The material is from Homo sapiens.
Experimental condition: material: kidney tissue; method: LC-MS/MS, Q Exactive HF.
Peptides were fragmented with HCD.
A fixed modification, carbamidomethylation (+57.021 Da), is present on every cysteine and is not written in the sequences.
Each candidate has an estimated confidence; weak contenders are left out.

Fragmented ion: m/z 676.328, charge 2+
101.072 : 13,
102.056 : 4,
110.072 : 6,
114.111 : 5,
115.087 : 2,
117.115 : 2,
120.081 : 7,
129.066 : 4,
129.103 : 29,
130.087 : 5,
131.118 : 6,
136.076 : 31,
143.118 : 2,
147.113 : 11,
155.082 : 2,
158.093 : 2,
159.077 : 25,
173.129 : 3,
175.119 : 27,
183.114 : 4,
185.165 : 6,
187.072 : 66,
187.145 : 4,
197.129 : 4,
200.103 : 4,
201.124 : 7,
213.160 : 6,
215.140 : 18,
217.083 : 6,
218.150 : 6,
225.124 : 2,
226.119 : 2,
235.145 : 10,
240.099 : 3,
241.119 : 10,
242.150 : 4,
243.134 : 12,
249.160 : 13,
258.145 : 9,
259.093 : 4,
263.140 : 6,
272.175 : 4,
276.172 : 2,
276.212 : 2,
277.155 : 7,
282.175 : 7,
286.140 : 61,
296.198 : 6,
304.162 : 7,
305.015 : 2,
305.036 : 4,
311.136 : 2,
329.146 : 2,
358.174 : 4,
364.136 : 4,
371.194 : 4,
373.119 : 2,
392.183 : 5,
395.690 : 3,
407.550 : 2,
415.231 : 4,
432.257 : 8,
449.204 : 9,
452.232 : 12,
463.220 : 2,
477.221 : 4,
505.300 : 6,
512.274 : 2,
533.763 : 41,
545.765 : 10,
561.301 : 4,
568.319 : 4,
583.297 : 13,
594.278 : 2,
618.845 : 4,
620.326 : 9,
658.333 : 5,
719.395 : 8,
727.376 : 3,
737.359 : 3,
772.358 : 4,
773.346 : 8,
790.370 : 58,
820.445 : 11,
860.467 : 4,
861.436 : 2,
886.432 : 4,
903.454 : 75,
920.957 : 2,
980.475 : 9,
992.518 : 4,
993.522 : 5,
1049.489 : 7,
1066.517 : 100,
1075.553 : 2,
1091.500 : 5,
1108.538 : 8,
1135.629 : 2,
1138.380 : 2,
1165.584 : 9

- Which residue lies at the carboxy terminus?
  R (arginine).

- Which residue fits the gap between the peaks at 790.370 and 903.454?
  That is a gap of 113.084, so it matches leucine or isoleucine (L/I) (residue mass 113.084).

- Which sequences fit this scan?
  DAVYLDNEKER, 99%

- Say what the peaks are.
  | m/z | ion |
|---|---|
| 175.12 | y1 |
| 304.16 | y2 |
| 432.26 | y3 |
| 561.30 | y4 |
| 790.37 | y6 |
| 395.69 | y6++ |
| 903.45 | y7 |
| 452.23 | y7++ |
| 1066.52 | y8 |
| 533.76 | y8++ |
| 1165.58 | y9 |
| 583.30 | y9++ |
| 187.07 | b2 |
| 286.14 | b3 |
| 449.20 | b4 |
| 158.09 | y1-NH3 |
| 415.23 | y3-NH3 |
| 772.36 | y6-H2O |
| 886.43 | y7-NH3 |
| 1049.49 | y8-NH3 |
| 773.35 | b7-H2O |
| 159.08 | a2 |
| 258.15 | a3 |
| 235.15 | internal-VY-CO |
| 249.16 | internal-YL-CO |
| 263.14 | internal-VY |
| 277.16 | internal-YL |
| 392.18 | internal-YLD |
| 102.06 | E immonium |
| 136.08 | Y immonium |

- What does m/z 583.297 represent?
  That's y9++ at m/z 583.297, in other words the last 9 residues (VYLDNEKER), charge 2+.